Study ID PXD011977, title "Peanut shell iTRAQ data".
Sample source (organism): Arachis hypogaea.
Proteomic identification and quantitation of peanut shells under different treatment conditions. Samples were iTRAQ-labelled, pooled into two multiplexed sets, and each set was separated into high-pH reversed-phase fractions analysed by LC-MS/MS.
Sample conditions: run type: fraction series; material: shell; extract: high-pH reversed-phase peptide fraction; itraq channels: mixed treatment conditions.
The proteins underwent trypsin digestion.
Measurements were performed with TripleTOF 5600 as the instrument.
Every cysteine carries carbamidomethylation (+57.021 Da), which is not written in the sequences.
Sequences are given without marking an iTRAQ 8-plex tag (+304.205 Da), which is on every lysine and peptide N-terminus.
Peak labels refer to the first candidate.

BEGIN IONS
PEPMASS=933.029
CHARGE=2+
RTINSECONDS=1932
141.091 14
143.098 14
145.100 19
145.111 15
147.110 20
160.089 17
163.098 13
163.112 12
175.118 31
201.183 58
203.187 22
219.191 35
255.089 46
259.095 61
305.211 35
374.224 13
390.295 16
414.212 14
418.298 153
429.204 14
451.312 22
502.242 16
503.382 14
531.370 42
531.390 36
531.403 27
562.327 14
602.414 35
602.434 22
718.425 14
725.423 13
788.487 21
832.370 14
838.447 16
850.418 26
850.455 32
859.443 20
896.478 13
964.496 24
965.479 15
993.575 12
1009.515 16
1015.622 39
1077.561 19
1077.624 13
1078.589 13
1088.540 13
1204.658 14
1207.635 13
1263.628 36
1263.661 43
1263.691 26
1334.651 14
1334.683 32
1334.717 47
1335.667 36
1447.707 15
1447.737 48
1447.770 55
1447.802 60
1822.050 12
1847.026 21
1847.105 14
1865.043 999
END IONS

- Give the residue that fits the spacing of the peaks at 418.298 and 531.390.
  Between the peaks lies a gap of 113.092, matching leucine or isoleucine (L/I), for which the residue mass is 113.084.

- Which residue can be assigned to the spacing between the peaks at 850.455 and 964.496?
  The gap amounts to 114.041; the matching residue is asparagine (N) at residue mass 114.043.

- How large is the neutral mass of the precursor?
  Taking the proton mass 1.00728 off the m/z and then multiplying by 2 gives 1864.043 Da.

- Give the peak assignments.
  - y1, 175.118
- y8, 850.455
- y9, 964.496
- y10, 1077.561
- y12, 1263.628
- y13, 1334.683
- y14, 1447.770
- b1, 418.298
- b2, 531.390
- b3, 602.414
- b5, 788.487
- b7, 1015.622
- a1, 390.295
- a2, 503.382

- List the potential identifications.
  1) LIAGELNPSSGTVFR (almost certain)

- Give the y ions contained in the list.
  y1, y8, y9, y10, y12, y13 and y14.

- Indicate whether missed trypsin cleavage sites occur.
  The peptide contains none.

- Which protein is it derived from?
  ABC transporter domain-containing protein (Ahy_A09g046760, A0A445BQQ8), residues 545 to 559 (not unique: other genes encoding it, 1).

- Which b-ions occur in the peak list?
  b1, b2, b3, b5 and b7.